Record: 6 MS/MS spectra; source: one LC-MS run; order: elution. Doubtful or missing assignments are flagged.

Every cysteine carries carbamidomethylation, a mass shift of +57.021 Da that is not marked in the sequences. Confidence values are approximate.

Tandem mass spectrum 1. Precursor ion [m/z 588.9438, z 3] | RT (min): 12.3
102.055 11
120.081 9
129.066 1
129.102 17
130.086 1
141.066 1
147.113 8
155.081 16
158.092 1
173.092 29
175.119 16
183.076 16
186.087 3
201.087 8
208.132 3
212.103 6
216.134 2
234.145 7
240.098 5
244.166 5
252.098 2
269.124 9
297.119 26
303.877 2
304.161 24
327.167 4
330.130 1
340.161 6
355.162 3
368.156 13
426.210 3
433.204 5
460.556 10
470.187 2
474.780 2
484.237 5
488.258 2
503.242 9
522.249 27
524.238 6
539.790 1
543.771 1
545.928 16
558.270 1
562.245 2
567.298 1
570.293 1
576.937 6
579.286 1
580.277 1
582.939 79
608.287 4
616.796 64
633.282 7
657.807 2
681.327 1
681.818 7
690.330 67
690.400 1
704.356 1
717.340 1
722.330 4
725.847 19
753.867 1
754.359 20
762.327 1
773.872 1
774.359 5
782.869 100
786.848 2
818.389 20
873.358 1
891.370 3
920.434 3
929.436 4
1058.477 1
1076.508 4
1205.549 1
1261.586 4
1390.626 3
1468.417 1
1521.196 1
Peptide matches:
* EAGGAFGKREQ(+0.98)AEEER: 99%
Source protein: ATPase inhibitor, mitochondrial (ATP5IF1, Q9UII2) | Position in protein: 42-57
Fragment matches: y1 at 175.119, y2 at 304.161, y3 at 433.204, y4 at 562.245, y5 at 633.282, y6 at 762.327, y7 at 891.370, y8++ at 524.238, y10++ at 616.796, y11++ at 690.330, y12++ at 725.847, y13++ at 754.359, y13+++ at 503.242, y14++ at 782.869, y14+++ at 522.249, y15++ at 818.389, y15+++ at 545.928, b2 at 201.087, y1-NH3 at 158.092, y7-H2O at 873.358, y10-NH3++ at 608.287, y11-H2O++ at 681.327, y11-NH3++ at 681.818, y12-NH3++ at 717.340, y14-H2O++ at 773.872, y14-NH3++ at 774.359, b2-H2O at 183.076, b3-H2O at 240.098, b4-H2O at 297.119, b5-H2O at 368.156, b13-H2O++ at 657.807, b14-H2O++ at 722.330, b15-H2O++ at 786.848, a1 at 102.055, a2 at 173.092, precursor-H2O+++ at 582.939, int. AG at 129.066, int. AGG at 186.087, int. EQ(+0.98)A at 330.130, immonium F at 120.081

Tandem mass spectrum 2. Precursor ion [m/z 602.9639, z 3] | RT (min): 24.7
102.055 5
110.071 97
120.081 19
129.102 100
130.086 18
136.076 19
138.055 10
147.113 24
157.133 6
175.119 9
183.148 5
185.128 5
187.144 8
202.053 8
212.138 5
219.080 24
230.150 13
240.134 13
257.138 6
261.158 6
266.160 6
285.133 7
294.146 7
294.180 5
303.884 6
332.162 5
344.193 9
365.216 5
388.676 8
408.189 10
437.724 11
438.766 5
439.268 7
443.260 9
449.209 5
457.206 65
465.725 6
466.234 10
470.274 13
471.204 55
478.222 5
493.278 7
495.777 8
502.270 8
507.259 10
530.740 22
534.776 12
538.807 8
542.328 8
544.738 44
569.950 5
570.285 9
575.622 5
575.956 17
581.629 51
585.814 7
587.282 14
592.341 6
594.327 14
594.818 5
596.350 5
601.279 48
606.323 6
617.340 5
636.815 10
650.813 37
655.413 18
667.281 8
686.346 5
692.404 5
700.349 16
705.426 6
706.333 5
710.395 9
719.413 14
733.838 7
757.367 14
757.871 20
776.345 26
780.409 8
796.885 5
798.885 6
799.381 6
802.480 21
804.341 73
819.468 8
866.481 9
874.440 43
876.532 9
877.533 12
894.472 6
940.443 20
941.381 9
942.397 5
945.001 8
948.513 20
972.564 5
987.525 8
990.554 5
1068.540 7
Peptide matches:
* YREW(+31.99)HHFLVVNM(+15.99)K: 90%
Source protein: Phosphatidylethanolamine-binding protein 1 (PEBP1, P30086) | Position in protein: 81-93
Fragment matches: y1 at 147.113, y2 at 294.146, y3 at 408.189, y4 at 507.259, y5 at 606.323, y6 at 719.413, y7 at 866.481, y8++ at 502.270, b3 at 449.209, b4 at 667.281, b5 at 804.341, b6++ at 471.204, b7++ at 544.738, b8++ at 601.279, b9++ at 650.813, b10++ at 700.349, b11++ at 757.367, y1-H2O at 129.102, y1-NH3 at 130.086, y2-CH4SO at 230.150, y3-CH4SO at 344.193, y4-CH4SO at 443.260, y5-CH4SO at 542.328, y6-CH4SO at 655.413, y7-CH4SO at 802.480, y8-CH4SO++ at 470.274, a5 at 776.345, precursor-CH4SO+++ at 581.629, immonium E at 102.055, immonium H at 110.071, immonium F at 120.081, immonium Y at 136.076, b11++ M+1 at 757.871

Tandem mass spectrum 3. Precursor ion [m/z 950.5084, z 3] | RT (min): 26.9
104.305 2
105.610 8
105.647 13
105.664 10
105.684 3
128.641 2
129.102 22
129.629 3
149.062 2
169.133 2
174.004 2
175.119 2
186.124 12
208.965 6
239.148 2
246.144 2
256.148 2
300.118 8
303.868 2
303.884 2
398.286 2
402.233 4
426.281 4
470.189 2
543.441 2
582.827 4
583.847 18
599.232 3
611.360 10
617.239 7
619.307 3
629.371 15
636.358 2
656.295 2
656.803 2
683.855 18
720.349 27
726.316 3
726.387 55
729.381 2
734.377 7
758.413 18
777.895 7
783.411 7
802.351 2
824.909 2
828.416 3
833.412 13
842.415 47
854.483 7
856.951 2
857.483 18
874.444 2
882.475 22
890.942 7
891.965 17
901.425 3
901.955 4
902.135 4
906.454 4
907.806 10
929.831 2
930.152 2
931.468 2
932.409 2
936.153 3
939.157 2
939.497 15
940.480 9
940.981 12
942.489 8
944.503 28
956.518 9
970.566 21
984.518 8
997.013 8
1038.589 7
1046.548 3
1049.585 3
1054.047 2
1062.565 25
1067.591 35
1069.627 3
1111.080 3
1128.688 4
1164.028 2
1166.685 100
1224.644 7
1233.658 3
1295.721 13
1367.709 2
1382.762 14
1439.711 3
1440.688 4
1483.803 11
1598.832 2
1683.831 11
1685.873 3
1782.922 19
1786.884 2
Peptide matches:
* VRAVNAN(+0.98)GVGKPSDTSEPVLVEARPGTK: 99%
Source protein: Myomesin-2 (MYOM2, P54296) | Position in protein: 887-914
Fragment matches: y4 at 402.233, y6 at 629.371, y7 at 758.413, y8 at 857.483, y9 at 970.566, y10 at 1069.627, y11 at 1166.685, y11++ at 583.847, y12 at 1295.721, y13 at 1382.762, y14 at 1483.803, y15 at 1598.832, y16 at 1685.873, y17 at 1782.922, y17++ at 891.965, y19++ at 984.518, y21++ at 1062.565, b4 at 426.281, b6 at 611.360, b7 at 726.387, b8 at 783.411, b9 at 882.475, b10 at 939.497, b11 at 1067.591, b12++ at 582.827, b14++ at 683.855, b15++ at 734.377, b16++ at 777.895, b17 at 1683.831, b17++ at 842.415, b18++ at 890.942, b19++ at 940.480, b20++ at 997.013, b21++ at 1046.548, b22++ at 1111.080, b24++ at 1224.644, y1-H2O at 129.102, y21-NH3++ at 1054.047, b2-NH3 at 239.148, b11-H2O at 1049.585, b13-H2O at 1233.658, b17-H2O++ at 833.412, b19-H2O++ at 931.468, a4 at 398.286, a9 at 854.483, precursor-H2O+++ at 944.503, int. GK at 186.124, int. PSD at 300.118, int. PSDTSE at 617.239, b19++ M+1 at 940.981

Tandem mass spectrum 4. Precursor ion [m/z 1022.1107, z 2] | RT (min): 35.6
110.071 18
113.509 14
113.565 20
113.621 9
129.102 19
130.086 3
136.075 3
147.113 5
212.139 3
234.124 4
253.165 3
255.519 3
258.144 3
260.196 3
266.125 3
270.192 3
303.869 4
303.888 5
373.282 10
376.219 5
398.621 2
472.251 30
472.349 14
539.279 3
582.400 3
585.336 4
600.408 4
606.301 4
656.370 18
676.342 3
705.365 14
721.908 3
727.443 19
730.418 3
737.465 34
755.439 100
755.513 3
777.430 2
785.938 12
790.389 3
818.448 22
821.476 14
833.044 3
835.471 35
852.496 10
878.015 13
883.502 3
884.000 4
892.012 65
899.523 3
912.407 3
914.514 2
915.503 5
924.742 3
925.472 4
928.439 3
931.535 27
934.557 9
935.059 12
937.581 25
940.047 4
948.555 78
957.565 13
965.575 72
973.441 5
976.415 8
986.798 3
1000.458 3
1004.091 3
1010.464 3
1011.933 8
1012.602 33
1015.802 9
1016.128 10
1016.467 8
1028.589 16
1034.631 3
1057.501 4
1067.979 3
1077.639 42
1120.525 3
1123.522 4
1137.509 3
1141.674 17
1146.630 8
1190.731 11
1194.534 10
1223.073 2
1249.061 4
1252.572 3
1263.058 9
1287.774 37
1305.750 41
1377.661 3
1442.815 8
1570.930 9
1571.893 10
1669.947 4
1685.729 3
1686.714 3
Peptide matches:
* LRSDIAVPIPKDHQVLIK picked at isotope +1: 99%
Source protein: Quinone oxidoreductase (CRYZ, Q08257) | Position in protein: 24-41
Fragment matches: y1 at 147.113, y2 at 260.196, y3 at 373.282, y4 at 472.349, y5 at 600.408, y6 at 737.465, y9 at 1077.639, y11 at 1287.774, b2 at 270.192, b4 at 472.251, b5 at 585.336, b6 at 656.370, b7 at 755.439, b8 at 852.496, b9 at 965.575, b11 at 1190.731, b12 at 1305.750, b13 at 1442.815, b13++ at 721.908, b14++ at 785.938, b15 at 1669.947, b15++ at 835.471, b16++ at 892.012, b17++ at 948.555, y1-H2O at 129.102, y1-NH3 at 130.086, y16-H2O++ at 878.015, b2-NH3 at 253.165, b14-NH3++ at 777.430, b16-NH3++ at 883.502, b17-NH3++ at 940.047, a7 at 727.443, a9 at 937.581, precursor-H2O++ at 1012.602, int. HQ at 266.125, int. PKDHQ at 606.301, int. PKDHQV at 705.365, immonium H at 110.071, b16-NH3++ M+1 at 884.000

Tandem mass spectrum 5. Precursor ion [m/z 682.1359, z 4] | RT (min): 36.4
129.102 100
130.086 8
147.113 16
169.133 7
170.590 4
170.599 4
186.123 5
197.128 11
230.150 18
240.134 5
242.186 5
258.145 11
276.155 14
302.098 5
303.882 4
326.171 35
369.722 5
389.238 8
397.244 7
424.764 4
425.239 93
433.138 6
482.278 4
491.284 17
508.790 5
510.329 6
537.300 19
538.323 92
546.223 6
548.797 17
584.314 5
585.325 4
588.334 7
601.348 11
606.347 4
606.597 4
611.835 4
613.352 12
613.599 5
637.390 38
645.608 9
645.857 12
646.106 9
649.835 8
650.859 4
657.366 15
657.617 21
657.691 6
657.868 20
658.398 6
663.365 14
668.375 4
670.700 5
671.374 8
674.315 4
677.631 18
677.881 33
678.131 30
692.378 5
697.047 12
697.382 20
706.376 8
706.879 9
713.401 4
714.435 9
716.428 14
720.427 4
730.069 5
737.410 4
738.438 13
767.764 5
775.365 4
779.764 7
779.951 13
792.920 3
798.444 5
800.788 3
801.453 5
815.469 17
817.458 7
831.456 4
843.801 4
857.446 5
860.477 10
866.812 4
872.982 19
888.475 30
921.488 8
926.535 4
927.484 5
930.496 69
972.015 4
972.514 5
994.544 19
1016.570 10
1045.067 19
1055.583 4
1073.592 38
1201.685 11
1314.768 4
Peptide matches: unassigned

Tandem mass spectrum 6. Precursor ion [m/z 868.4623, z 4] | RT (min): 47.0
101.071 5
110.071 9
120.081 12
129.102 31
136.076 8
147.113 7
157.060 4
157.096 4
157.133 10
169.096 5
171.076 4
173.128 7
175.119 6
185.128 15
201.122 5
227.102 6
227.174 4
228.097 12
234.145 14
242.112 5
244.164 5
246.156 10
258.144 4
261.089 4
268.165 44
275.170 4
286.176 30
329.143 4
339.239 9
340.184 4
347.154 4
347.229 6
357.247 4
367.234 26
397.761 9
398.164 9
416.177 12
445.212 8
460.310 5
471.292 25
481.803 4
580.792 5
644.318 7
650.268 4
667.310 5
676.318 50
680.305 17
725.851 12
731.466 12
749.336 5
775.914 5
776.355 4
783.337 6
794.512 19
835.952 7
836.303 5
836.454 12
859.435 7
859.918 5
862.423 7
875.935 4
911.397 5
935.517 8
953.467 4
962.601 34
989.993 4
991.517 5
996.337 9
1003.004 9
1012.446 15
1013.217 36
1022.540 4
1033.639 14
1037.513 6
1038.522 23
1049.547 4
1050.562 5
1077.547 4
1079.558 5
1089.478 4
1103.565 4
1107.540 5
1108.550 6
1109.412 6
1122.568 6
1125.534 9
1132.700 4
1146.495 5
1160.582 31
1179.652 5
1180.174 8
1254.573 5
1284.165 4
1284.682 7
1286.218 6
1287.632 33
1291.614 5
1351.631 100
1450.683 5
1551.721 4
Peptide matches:
* SSATSPPICPDPSAKN(+0.98)GSKGPLSTVAPAPLLPVQK: 65%
Fragment matches: y1 at 147.113, y2 at 275.170, y4 at 471.292, y7 at 794.512, y7++ at 397.761, y9 at 962.601, y9++ at 481.803, y10 at 1033.639, y11 at 1132.700, y30+++ at 1013.217, b4 at 347.154, y1-H2O at 129.102, y2-NH3 at 258.144, b2-H2O at 157.060, b3-H2O at 228.097, b4-H2O at 329.143, b5-H2O at 416.177, immonium Q at 101.071

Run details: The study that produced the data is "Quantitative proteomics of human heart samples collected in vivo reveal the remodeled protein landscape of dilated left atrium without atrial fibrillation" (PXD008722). Origin (species): Homo sapiens. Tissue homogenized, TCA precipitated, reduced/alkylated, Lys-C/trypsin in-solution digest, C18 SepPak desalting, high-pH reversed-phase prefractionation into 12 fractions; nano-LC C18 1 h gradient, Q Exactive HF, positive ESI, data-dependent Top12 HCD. Conditions of this sample: material: right atrium biopsy; clinical group: mitral valve regurgitation; fraction: 5. Proteins were subjected to digestion with trypsin. The fragments were produced by HCD.